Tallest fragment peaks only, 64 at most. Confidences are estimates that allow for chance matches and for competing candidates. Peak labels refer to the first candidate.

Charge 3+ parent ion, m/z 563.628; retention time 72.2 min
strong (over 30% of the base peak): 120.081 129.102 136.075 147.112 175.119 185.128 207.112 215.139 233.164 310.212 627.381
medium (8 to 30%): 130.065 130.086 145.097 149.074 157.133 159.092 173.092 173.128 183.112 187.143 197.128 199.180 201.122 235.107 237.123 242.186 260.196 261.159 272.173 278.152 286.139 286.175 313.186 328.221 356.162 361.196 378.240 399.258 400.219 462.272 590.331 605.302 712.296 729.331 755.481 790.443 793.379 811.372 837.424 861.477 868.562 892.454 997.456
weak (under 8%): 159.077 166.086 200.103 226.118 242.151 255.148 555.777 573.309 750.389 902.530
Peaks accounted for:
ion	m/z
y1-H2O	129.102
y1	147.112
y1-NH3	130.086
b5-NH3	712.296
imm W	159.092
b5	729.331
y2	278.152
y5	590.331
b5-H2O^2	356.162
b10-H2O^2	605.302
y4	462.272
y7	790.443
b6-NH3	811.372
y8	861.477
y5-NH3	573.309
Putative peptide: QWREEVASLQAIMK
Match confidence: 99%
Lower-ranked matches: none close
Share of listed intensity explained: 24% | Backbone bonds with an ion: 7 of 13 | Protein match: Rab GTPase-binding effector protein 1 (Rabep1, O35551) | Neutral mass: 1687.862 Da | Order not shown by the fragments: Q1-E5, S8-L9, A11-I12

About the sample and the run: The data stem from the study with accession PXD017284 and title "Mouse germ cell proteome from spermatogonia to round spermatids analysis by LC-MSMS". The sample was prepared from Mus musculus. Experimental condition: material: male germ cells; fraction: fraction 4. The digestion used trypsin. Data were collected with HCD fragmentation on Q Exactive HF.